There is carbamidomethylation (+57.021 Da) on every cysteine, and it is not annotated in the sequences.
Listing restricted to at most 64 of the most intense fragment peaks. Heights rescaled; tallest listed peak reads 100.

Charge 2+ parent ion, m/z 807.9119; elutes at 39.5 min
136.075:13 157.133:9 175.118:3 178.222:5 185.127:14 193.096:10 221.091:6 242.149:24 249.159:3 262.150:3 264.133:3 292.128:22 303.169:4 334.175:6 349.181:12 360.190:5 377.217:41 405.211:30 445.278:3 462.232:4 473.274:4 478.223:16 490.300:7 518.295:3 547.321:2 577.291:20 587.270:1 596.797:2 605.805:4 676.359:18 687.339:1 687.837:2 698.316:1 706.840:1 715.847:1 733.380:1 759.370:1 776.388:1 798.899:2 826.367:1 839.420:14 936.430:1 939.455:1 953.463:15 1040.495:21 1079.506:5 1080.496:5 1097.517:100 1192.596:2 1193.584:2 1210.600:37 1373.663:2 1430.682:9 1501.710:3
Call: IAGYLGSNYVVESSR - 99%
Modified residues: none | Monoisotopic mass: 1613.8049 Da | Precursor error: +2.7 ppm | Intensity explained: 93% | Backbone bonds with an ion: 14 of 14 | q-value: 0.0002 | Neutral mass: 1613.809 Da
Assigned peaks: y(10) (1097.517) | a(4) (377.217) | y(11) (1210.600) | b(4) (405.211) | b(3) (242.149) | internal-AGY (292.128) | y(9) (1040.495) | y(5) (577.291) | y(6) (676.359) | y(4) (478.223) | y(8) (953.463) | b(2) (185.127) | y(7) (839.420) | imm(Y) (136.075) | y(3) (349.181) | internal-GY-CO (193.096) | y(13) (1430.682) | a(2) (157.133) | a(5) (490.300) | internal-GYL (334.175) | internal-GY (221.091) | y(10)-H2O (1079.506) | y(10)-NH3 (1080.496) | y(11)++ (605.805) | y(2) (262.150) | b(5) (518.295) | y(1) (175.118) | y(14) (1501.710) | y(11)-NH3 (1193.584) | y(11)-H2O++ (596.797) | y(11)-H2O (1192.596) | y(12) (1373.663) | prec-H2O++ (798.899) | y(12)++ 13C (687.837) | y(12)++ (687.339) | b(9) (939.455) | b(8) (776.388) | y(8)-NH3 (936.430) | y(13)-H2O++ (706.840) | b(8)-NH3 (759.370) | y(13)++ (715.847)

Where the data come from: In terms of species, the sample is from Mycolicibacterium smegmatis. The sample: material: cells; genotype: CarD-FLAG; treatment: anhydrotetracycline induction; dose: 1 ng/mL anhydrotetracycline; time: exponential phase (6 h); medium: Middlebrook 7H9 with 0.2% glycerol and 0.05% Tween 80; extract: anti-FLAG immunoprecipitation eluate. The sample was digested using trypsin. Fragmentation by HCD; spectra measured on Orbitrap Fusion Lumos.